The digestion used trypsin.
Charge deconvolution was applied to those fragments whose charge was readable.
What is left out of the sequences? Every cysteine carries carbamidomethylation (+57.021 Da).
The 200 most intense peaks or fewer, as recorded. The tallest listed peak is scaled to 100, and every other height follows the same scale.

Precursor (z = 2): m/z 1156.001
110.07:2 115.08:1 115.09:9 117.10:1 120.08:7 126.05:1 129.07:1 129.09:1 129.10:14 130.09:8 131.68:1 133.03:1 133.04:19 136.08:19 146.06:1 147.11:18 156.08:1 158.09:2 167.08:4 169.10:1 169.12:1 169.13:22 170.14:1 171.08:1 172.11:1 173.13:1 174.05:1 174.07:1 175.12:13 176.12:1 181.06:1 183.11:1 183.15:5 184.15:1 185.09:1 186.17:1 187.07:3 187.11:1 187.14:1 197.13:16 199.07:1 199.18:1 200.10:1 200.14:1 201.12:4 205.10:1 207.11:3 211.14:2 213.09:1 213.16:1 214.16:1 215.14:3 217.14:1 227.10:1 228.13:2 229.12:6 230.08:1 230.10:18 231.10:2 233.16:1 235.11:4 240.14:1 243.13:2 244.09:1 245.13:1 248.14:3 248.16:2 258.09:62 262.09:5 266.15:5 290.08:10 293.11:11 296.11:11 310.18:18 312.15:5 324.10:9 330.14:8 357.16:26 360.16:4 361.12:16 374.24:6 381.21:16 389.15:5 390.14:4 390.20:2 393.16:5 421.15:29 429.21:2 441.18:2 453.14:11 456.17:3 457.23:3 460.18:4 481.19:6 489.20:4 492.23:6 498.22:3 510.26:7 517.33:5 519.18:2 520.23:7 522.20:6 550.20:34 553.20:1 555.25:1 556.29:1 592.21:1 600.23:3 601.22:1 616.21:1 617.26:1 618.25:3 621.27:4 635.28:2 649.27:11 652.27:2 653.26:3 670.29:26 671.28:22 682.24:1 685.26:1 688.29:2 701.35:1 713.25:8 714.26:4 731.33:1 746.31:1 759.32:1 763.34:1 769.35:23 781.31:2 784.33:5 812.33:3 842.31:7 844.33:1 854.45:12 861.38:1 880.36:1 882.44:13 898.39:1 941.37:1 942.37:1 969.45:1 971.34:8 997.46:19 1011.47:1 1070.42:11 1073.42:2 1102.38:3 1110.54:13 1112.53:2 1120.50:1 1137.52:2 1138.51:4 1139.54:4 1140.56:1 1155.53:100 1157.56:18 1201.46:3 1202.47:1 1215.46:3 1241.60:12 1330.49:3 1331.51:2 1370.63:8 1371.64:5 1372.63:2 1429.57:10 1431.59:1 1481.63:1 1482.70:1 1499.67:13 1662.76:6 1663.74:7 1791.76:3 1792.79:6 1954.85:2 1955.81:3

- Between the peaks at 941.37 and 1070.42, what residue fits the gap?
  For a gap of 129.05, the match is glutamate (E), with residue mass 129.04.

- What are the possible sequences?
  VPCYEYEEMIDIVCEAYK
Conf.: confident

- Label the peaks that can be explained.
  147.11 [y1 +K] | 310.18 [y2 +Y] | 381.21 [y3 +A] | 510.26 [y4 +E] | 670.29 [y5 +C] | 769.35 [y6 +V] | 882.44 [y7 +I] | 997.46 [y8 +D] | 1110.54 [y9 +I] | 1241.60 [y10 +M] | 1370.63 [y11 +E] | 1499.67 [y12 +E] | 1954.85 [y15 +YEY] | 197.13 [b2 +VP] | 357.16 [b3 +C] | 520.23 [b4 +Y] | 649.27 [b5 +E] | 812.33 [b6 +Y] | 941.37 [b7 +E] | 1070.42 [b8 +E] | 1201.46 [b9 +M] | 1429.57 [b11 +ID] | 129.10 [y1-18] | 130.09 [y1-17] | 652.27 [y5-18] | 653.26 [y5-17] | 169.13 [a2] | 621.27 [a5] | 784.33 [a6] | 360.16 [internal MID] | 361.12 [internal CEA] | 389.15 [internal VCE] | 421.15 [internal PCY] | 453.14 [internal CYE] | 456.17 [internal YEY] | 460.18 [internal VCEA] | 489.20 [internal EMID] | 550.20 [internal PCYE] | 553.20 [internal YEEM] | 616.21 [internal CYEY] | 842.31 [internal PCYEYE] | 133.04 [Imm-C(cam)] | 136.08 [Imm-Y] | 170.14 [a2 M+1] | 942.37 [b7 M+1]

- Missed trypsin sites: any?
  No missed sites.

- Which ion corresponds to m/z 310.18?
  That's y2 at m/z 310.18, in other words the last 2 residues (YK), charge 1+.